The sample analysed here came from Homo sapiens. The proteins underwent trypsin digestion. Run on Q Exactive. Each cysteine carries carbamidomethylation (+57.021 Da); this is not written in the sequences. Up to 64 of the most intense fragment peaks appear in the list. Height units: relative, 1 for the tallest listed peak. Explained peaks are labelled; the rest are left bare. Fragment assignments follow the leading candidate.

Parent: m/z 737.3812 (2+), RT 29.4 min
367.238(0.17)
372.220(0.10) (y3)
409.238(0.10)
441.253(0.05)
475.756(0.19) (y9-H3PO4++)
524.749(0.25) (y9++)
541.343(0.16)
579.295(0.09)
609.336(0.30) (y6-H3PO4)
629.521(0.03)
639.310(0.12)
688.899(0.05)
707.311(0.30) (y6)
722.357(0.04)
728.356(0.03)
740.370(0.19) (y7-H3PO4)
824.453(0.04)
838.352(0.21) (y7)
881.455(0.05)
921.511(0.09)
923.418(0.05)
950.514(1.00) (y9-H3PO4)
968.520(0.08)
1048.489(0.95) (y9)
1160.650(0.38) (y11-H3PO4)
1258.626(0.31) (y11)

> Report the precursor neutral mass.
1472.748 Da, from (m/z − 1.00728) × 2.

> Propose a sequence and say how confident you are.
SKPIPIMPAS(ph)PQK, probability 0.99